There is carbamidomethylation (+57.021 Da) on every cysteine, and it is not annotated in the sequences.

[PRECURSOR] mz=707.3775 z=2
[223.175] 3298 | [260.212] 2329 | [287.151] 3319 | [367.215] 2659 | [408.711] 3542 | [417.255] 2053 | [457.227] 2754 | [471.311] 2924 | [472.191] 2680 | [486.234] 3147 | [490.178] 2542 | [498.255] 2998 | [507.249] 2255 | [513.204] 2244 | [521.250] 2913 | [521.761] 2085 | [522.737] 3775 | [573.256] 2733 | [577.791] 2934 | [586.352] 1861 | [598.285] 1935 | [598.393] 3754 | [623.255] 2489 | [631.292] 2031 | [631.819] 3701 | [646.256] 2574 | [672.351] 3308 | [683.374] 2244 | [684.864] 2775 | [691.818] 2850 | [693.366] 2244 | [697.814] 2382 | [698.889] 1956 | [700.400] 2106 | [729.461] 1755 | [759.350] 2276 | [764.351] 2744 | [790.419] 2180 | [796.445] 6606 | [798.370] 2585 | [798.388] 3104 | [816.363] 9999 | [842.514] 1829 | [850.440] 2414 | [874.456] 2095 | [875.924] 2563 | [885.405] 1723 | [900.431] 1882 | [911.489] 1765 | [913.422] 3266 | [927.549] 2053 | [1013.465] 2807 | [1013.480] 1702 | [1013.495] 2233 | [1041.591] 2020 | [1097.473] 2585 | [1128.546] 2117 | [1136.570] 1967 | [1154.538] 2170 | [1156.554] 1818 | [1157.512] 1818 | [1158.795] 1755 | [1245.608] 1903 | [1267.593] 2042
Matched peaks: nothing assigned
Proposed peptide: no confident match
Measured neutral mass: 1412.740 Da

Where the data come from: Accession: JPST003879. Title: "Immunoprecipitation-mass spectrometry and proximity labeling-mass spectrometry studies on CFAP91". The sample is from Mus musculus. Sample conditions: method: nanoLC-MS/MS, timsTOF Pro. Proteolysis: trypsin.